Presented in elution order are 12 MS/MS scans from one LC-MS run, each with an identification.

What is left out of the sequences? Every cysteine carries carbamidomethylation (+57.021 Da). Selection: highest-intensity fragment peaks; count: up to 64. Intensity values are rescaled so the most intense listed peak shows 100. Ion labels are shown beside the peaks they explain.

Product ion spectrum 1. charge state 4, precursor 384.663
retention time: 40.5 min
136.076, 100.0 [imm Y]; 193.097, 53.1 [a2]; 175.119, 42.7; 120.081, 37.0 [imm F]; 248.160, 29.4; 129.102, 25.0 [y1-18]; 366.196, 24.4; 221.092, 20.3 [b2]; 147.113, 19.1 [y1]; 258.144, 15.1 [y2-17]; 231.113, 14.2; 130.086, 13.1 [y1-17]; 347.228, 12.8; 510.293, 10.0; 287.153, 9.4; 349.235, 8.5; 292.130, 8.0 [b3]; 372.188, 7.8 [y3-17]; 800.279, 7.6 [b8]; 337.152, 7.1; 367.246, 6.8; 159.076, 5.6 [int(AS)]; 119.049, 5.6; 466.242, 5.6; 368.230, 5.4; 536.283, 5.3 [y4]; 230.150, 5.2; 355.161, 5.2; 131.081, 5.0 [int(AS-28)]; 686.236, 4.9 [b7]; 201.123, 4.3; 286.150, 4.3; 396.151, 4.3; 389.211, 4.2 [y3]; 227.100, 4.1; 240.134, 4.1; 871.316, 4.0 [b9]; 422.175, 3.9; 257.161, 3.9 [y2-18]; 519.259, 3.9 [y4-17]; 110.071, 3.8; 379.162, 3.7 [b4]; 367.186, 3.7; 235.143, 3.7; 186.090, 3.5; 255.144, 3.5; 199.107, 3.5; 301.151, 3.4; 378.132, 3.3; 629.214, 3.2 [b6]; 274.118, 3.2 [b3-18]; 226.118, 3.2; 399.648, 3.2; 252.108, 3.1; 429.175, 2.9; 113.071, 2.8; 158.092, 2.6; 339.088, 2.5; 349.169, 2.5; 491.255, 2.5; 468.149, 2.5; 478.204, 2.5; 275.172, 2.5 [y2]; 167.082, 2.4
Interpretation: GYASPEGNAEFNQK plus an aluminium ion in place of three protons (+23.958 Da), site not determined
Match probability: 90%
Protein's organism: Segatella baroniae

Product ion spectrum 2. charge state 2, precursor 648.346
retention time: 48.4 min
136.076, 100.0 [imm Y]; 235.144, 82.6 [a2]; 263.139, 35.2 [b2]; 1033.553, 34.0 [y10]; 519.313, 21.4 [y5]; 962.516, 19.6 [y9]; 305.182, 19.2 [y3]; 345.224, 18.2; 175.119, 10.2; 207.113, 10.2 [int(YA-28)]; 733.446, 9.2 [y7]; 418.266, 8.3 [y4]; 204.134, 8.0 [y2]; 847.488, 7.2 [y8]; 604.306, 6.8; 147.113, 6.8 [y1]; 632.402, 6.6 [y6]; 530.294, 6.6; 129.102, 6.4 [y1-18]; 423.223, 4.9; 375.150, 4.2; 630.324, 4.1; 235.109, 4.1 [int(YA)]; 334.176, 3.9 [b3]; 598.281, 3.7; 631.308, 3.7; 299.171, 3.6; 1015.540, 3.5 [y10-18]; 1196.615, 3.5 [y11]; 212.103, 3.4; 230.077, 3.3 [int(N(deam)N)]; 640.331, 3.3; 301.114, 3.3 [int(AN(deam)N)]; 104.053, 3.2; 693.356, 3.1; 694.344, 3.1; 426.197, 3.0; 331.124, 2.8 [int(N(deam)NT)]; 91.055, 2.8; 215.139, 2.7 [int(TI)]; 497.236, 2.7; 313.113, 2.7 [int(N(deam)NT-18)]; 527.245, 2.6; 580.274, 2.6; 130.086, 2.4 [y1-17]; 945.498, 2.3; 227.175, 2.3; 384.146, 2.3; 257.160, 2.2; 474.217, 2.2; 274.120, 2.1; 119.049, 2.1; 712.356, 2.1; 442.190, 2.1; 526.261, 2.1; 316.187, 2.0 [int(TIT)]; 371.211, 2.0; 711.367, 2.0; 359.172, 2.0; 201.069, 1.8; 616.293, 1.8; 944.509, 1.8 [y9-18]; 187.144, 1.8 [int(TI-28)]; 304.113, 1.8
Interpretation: VYAN(deam)NTITITGK
Match probability: 98%
Chemical formula: C57H94N14O20; Protein's organism: Segatella baroniae

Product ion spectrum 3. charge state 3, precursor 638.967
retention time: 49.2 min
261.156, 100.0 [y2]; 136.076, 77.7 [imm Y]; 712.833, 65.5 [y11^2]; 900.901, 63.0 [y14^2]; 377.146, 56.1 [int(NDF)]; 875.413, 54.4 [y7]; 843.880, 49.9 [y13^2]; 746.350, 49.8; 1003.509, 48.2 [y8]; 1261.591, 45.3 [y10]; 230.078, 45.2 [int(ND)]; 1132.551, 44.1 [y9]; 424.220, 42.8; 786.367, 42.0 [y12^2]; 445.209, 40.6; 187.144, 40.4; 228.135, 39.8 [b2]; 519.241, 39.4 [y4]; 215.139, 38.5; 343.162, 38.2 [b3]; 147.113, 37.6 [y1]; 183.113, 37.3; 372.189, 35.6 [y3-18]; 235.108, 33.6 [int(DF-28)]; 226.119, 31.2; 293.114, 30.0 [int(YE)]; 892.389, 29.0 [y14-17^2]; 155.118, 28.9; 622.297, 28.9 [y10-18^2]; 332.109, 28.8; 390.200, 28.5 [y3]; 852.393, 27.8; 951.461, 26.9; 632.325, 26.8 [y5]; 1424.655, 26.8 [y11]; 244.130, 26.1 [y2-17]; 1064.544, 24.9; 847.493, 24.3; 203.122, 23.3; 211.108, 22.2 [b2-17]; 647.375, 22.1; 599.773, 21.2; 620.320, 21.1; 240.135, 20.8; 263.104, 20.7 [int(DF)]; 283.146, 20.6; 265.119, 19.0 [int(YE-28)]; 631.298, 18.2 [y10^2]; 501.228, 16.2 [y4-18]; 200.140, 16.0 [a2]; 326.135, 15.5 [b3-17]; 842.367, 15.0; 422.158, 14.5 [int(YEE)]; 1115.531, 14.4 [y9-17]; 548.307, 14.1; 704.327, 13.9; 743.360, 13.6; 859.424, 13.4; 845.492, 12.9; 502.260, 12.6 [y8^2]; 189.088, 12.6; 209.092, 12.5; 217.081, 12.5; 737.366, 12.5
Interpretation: INDFYEEKENLEENK picked at isotope +1
Match probability: 99%
Chemical formula: C83H124N20O32; Protein's organism: Segatella baroniae

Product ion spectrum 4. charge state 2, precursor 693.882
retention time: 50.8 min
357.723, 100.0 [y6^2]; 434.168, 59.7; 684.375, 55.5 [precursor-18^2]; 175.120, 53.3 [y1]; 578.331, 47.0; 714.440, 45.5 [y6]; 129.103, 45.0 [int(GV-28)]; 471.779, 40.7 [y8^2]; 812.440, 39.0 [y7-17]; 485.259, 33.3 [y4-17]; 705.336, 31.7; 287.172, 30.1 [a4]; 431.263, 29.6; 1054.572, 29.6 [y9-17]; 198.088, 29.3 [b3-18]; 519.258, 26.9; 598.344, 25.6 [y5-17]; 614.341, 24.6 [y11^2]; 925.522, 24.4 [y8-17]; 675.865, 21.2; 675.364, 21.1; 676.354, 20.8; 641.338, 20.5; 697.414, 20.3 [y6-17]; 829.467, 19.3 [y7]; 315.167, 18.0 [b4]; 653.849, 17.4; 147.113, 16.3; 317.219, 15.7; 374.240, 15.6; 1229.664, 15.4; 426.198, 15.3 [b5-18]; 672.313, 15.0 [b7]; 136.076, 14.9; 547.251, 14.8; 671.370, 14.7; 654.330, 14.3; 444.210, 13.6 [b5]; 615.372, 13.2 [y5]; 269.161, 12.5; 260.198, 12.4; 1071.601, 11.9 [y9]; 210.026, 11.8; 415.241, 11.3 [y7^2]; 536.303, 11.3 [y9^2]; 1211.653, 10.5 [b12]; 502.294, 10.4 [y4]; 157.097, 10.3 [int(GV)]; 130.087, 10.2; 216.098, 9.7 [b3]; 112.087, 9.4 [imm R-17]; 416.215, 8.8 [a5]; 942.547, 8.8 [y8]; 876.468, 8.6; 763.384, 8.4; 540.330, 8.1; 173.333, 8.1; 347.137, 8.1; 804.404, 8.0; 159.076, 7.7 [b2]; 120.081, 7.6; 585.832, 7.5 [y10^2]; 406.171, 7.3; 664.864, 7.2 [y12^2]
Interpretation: GTGVEIDVIGNRR picked at isotope +1
Match probability: 99%
Chemical formula: C57H100N20O20; Protein's organism: Segatella baroniae

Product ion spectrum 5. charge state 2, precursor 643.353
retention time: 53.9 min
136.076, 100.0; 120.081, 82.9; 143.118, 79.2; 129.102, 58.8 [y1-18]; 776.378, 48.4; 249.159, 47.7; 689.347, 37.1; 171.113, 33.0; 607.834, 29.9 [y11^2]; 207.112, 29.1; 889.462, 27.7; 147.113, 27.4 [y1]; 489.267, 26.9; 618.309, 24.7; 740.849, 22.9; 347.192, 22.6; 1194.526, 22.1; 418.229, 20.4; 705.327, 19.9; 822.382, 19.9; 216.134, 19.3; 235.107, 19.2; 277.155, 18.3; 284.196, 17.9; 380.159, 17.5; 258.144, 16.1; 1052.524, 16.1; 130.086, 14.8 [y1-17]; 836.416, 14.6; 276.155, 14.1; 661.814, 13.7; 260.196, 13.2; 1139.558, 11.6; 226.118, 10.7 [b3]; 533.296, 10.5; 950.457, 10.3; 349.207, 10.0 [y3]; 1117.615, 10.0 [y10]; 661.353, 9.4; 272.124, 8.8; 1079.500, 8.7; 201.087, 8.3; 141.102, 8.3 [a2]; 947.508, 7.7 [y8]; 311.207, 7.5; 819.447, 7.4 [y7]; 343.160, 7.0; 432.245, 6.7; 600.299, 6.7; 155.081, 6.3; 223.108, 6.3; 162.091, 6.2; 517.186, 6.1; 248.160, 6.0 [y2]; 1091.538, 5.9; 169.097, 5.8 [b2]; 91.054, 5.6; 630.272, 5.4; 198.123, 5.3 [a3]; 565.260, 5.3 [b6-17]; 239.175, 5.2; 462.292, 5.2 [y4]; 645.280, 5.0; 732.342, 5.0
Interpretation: APGLQDEIITTK
Match probability: 90%
Chemical formula: C56H96N14O20; Protein's organism: Segatella baroniae; Termini: one end was not made by the enzyme

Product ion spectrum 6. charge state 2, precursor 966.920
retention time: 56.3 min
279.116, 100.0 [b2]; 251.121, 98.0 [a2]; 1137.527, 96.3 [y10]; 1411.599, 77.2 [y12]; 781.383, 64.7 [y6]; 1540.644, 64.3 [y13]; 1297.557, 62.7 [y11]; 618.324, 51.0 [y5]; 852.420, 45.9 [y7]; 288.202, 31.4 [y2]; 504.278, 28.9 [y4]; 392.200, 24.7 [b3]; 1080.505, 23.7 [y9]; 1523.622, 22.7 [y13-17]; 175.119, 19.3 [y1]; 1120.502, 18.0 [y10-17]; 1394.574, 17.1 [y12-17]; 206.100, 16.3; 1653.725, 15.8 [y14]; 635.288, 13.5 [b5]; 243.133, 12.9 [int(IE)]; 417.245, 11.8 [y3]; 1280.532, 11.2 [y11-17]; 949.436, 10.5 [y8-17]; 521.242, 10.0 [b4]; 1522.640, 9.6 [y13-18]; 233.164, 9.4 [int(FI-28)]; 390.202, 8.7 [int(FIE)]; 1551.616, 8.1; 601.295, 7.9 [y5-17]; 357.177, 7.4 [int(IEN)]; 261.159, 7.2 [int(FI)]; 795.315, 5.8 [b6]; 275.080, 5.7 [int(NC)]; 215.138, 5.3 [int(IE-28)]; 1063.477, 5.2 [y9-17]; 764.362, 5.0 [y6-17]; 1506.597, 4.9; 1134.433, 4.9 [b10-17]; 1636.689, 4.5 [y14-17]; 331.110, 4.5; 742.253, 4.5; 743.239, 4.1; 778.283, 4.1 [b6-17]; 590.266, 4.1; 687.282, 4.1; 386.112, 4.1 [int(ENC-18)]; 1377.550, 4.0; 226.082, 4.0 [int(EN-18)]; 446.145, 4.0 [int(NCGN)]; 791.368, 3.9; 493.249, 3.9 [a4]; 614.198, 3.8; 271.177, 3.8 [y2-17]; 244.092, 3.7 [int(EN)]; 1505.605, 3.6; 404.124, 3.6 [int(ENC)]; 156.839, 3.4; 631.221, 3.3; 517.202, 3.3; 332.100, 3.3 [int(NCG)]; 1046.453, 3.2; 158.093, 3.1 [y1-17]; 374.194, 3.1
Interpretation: MFIENCGNNAYNSEIR picked at isotope +1
Match probability: 99%
Chemical formula: C80H122N24O28S2; Protein's organism: Segatella baroniae

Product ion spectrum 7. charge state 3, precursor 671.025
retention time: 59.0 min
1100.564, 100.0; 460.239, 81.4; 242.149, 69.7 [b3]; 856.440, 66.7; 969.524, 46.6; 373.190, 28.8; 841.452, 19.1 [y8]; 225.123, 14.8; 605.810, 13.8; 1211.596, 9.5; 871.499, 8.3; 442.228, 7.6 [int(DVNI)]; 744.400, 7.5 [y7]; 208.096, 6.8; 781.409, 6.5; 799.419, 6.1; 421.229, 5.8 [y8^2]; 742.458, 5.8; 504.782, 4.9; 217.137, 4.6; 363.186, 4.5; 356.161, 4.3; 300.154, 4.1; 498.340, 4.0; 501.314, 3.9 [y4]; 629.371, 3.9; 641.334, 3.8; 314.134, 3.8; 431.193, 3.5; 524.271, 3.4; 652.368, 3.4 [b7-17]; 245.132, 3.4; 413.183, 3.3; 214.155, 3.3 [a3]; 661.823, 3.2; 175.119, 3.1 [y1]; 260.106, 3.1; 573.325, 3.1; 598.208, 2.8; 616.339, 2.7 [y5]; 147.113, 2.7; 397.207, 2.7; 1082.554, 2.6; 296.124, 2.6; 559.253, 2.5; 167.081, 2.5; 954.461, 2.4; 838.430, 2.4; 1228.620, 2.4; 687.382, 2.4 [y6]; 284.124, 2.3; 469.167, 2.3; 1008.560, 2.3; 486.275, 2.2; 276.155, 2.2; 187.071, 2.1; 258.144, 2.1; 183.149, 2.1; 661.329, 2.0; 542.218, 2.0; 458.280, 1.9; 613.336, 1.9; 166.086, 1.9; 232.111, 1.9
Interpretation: IAGVQVTTVDGQPGADVNIR picked at isotope +1
Match probability: 85%
Competing matches: another sequence or form [15%]
Chemical formula: C85H144N26O30; Protein's organism: Segatella baroniae

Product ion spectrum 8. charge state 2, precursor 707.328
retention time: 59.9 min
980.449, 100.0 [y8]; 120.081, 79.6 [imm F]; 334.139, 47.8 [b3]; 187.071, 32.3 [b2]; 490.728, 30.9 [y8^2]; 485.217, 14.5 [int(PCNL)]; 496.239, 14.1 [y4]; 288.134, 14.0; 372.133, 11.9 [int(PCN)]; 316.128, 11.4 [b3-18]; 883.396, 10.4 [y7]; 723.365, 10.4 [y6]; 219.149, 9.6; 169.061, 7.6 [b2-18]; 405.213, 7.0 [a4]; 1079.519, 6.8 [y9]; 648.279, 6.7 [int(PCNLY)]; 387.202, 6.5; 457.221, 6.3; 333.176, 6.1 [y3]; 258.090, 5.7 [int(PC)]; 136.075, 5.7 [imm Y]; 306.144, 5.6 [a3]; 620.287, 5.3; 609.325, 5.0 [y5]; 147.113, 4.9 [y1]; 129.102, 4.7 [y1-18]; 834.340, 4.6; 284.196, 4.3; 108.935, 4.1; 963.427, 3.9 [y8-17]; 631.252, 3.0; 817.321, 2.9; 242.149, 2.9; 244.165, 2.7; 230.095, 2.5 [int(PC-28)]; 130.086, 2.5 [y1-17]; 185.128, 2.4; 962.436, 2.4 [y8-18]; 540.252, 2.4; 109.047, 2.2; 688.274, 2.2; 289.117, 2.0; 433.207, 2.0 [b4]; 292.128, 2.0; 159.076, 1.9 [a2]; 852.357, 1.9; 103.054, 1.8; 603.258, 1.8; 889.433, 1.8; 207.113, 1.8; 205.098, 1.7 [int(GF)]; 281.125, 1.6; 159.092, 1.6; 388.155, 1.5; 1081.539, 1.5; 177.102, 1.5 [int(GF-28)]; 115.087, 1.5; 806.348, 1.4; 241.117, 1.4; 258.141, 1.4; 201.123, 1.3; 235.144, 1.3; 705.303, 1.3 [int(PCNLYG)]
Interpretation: EGFVPCNLYGEK picked at isotope +1
Match probability: 99%
Chemical formula: C63H93N15O20S; Protein's organism: Segatella baroniae

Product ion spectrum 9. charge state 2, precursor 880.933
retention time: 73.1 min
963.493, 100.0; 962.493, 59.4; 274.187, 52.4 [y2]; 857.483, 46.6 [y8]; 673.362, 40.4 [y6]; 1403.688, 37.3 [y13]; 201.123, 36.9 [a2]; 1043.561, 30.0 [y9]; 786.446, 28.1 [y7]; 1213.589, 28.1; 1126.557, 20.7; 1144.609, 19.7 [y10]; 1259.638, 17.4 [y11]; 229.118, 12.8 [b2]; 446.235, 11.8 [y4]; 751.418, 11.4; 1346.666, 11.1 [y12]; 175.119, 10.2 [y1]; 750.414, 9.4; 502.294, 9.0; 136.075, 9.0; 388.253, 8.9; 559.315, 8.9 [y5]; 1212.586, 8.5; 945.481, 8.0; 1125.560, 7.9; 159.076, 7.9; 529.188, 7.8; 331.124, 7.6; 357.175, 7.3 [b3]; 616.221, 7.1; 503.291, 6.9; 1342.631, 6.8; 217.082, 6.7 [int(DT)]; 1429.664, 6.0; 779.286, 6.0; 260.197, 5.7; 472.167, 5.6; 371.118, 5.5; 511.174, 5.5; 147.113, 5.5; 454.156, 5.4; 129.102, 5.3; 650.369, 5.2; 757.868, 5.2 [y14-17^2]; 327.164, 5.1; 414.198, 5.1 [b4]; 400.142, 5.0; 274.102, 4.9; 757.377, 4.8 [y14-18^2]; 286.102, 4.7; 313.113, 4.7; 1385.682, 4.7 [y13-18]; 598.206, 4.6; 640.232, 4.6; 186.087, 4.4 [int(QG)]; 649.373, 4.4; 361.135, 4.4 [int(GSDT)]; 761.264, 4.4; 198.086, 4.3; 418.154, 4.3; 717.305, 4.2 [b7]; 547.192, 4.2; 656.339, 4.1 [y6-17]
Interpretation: DLQGSDTWAINLGDVR picked at isotope +1
Match probability: 99%
Chemical formula: C75H118N22O27; Protein's organism: Segatella baroniae

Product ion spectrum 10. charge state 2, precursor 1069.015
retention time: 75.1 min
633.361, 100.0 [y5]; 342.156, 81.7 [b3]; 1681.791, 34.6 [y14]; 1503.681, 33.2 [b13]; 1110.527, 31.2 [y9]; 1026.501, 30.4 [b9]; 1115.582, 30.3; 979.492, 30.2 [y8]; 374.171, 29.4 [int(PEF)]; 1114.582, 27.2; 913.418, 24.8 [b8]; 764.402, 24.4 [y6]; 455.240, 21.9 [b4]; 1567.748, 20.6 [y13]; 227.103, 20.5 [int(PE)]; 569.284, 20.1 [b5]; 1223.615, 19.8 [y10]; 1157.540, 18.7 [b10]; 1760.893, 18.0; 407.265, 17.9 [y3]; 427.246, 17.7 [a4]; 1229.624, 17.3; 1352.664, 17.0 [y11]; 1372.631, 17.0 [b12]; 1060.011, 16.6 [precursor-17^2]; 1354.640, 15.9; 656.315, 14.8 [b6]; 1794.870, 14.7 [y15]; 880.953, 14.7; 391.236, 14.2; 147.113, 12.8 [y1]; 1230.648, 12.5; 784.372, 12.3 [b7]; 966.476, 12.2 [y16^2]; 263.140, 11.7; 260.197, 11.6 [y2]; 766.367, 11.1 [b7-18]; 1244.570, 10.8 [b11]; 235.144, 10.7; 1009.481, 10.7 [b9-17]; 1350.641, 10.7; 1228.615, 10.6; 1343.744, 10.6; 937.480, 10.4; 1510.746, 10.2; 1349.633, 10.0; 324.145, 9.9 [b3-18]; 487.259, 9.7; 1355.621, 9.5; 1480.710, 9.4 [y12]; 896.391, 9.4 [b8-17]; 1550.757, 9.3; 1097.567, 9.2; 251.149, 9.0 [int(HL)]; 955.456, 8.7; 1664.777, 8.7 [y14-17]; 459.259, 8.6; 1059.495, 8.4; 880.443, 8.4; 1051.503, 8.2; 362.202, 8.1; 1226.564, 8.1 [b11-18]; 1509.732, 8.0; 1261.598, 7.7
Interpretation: FGHLNSQEIMSQMPEFIK picked at isotope +1
Match probability: 99%
Chemical formula: C95H146N24O28S2; Protein's organism: Segatella baroniae

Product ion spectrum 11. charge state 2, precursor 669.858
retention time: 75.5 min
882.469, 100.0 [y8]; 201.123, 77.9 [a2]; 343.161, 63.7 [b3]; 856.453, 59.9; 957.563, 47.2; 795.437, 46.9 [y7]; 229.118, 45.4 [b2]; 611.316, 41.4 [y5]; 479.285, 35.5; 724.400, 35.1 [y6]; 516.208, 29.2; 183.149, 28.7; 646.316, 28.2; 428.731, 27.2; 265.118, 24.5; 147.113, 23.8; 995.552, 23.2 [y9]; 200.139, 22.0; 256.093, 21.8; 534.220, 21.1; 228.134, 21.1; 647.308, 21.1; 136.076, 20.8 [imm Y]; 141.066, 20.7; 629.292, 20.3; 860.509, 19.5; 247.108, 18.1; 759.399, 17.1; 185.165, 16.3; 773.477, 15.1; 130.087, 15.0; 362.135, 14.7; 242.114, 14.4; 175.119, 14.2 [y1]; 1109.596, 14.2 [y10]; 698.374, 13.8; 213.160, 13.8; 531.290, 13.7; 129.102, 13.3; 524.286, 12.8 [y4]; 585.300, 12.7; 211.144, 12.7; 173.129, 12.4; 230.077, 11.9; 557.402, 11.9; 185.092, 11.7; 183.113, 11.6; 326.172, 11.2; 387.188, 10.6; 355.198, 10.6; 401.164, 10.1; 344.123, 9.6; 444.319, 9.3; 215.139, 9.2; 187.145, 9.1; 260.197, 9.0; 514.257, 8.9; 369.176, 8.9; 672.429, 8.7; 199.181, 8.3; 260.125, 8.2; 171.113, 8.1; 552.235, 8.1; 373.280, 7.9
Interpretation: DLNLSALSSYVR picked at isotope +1
Match probability: 99%
Chemical formula: C58H96N16O20; Protein's organism: Segatella baroniae

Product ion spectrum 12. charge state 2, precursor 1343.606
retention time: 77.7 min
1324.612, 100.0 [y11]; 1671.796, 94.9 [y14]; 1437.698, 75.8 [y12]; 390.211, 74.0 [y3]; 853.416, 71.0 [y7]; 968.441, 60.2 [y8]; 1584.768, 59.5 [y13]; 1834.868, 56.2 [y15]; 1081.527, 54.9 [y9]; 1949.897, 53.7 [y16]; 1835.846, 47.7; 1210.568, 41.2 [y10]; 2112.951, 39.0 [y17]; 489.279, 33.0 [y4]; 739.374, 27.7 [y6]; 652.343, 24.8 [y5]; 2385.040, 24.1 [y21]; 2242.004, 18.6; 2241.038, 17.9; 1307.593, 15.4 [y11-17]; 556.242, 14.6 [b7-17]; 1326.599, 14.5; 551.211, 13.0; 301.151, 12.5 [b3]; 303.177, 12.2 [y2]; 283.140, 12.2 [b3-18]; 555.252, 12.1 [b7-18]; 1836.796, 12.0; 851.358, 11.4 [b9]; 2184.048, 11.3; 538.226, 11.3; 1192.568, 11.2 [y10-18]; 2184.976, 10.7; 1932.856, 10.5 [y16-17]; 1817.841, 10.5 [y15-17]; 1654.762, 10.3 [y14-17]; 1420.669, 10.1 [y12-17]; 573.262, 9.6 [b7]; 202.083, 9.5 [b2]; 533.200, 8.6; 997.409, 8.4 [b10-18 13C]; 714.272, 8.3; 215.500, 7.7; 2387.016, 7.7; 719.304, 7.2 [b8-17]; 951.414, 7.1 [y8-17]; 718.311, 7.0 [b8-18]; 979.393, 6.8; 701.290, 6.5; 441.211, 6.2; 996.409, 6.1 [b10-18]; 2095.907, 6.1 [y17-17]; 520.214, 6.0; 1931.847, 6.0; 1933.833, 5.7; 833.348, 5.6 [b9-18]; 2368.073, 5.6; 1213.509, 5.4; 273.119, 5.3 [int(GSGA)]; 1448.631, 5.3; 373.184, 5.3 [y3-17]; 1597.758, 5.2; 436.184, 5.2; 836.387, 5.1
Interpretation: NSVGSGAYDYSFLNELDNSYVSQR picked at isotope +1
Match probability: 99%
Chemical formula: C116H169N31O43; Protein's organism: Segatella baroniae

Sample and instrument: Source species: Segatella baroniae B14. Prevotella bryantii B14 was grown anaerobically with or without monensin (ethanol vehicle control) and sampled over 72 h for label-free proteomics. The design compares monensin-treated and control cultures across time points, with triplicate cultures. The enzyme used for digestion was trypsin. The mass spectrometer used was Q Exactive HF, with HCD as the fragmentation method.